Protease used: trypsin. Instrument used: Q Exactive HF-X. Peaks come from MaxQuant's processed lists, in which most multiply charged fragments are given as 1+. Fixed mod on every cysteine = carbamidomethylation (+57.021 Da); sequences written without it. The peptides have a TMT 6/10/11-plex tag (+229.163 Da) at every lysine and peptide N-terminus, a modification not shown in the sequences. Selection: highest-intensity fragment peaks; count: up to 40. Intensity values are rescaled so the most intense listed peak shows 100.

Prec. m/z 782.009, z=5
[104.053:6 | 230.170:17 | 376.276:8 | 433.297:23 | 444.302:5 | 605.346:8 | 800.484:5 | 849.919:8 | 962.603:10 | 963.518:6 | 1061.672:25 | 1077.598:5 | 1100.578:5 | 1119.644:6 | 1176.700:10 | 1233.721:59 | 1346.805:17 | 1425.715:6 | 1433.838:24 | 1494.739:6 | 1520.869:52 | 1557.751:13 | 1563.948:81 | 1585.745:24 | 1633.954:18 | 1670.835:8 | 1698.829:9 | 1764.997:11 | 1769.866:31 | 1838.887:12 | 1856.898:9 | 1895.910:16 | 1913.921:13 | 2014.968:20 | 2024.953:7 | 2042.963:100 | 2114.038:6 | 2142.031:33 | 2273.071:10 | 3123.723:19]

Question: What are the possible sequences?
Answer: CELAFLHTSHCLASGEVMISSLGDVKGN(+0.98)GK
Probability correct: 0.95

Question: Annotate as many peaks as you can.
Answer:
* 376.276 = y1+
* 433.297 = y2+
* 605.346 = y4+
* 962.603 = y5+
* 1061.672 = y6+
* 1176.700 = y7+
* 1233.721 = y8+
* 1346.805 = y9+
* 1433.838 = y10+
* 1520.869 = y11+
* 1633.954 = y12+
* 1764.997 = y13+
* 963.518 = b6+
* 1100.578 = b7+
* 1425.715 = b10+
* 1585.745 = b11+
* 1698.829 = b12+
* 849.919 = b12++
* 1769.866 = b13+
* 1856.898 = b14+
* 1913.921 = b15+
* 2042.963 = b16+
* 2142.031 = b17+
* 2273.071 = b18+
* 1838.887 = b14-H2O+
* 1895.910 = b15-H2O+
* 2024.953 = b16-H2O+
* 1670.835 = b27-H2O++
* 1557.751 = a11+
* 2014.968 = a16+
* 2114.038 = a17+
* 104.053 = M immonium
* 230.170 = whole tag

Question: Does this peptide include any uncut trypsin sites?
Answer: 1 left uncut: after K26.

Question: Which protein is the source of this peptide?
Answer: Methanethiol oxidase (SELENBP1, Q13228), residues 131 to 160.